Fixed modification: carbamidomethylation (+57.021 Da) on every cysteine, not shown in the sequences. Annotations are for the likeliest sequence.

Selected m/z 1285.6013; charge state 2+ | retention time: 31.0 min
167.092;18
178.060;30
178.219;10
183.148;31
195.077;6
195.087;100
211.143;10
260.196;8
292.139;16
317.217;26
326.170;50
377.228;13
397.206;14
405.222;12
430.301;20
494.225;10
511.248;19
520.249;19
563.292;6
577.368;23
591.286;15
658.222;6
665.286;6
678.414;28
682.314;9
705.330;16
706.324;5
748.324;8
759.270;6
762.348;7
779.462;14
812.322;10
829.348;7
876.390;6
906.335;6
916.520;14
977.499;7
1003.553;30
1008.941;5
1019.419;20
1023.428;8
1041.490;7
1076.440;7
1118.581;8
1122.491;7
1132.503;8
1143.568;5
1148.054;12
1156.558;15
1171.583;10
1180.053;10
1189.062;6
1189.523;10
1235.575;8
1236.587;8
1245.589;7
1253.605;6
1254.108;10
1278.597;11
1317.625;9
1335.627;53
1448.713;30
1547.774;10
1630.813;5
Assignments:
260.196 → y_2
317.217 → y_3
430.301 → y_4
577.368 → y_5
678.414 → y_6
779.462 → y_7
916.520 → y_8
1003.553 → y_9
1118.581 → y_10
1278.597 → y_11
1335.627 → y_12
1448.713 → y_13
1547.774 → y_14
195.087 → b_2
292.139 → b_3
405.222 → b_4
520.249 → b_5
591.286 → b_6
705.330 → b_7
762.348 → b_8
876.390 → b_9
1023.428 → b_10
1122.491 → b_11
1235.575 → b_12
1317.625 → y_12-H2O
1630.813 → y_15-CH4SO
1180.053 → y_22-NH3(2+)
1171.583 → b_12-CH4SO
167.092 → a_2
377.228 → a_4
563.292 → a_6
1253.605 → precursor-CH4SO(2+)
183.148 → PI-CO internal
211.143 → PI internal
326.170 → PID internal
397.206 → PIDA internal
511.248 → PIDAN internal
1236.587 → b_12 M+1
1254.108 → precursor-CH4SO(2+) M+1
Sequence: GHPIDANGNM[Oxidation]VIGCDSHTTFLGLK
Chance of being right: 0.99
Modified residues: oxidation on M10
Mass error: -6.7 ppm
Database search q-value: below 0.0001
From protein: Mannose-1-phosphate guanylyltransferase (GDP) (Fjoh_0355, A5FN33)
Residues: 274-297
Organism: Flavobacterium johnsoniae
Observed mass: 2569.188 Da

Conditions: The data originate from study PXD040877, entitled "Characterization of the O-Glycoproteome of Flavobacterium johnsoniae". Sample origin: Flavobacterium johnsoniae UW101. The study characterises the O-glycoproteome of the gliding Bacteroidota bacterium Flavobacterium johnsoniae, identifying glycosylation sites and the major glycan structure. Cells were fractionated into membrane (cell envelope), soluble and culture fluid fractions. Each fraction was separated by SDS-PAGE into 12 bands and analysed. Recorded for this sample: strain: UW101; material: soluble fraction; extract: SDS-PAGE gel bands, trypsin digest. Protease used: trypsin. The data come from Orbitrap Fusion Lumos.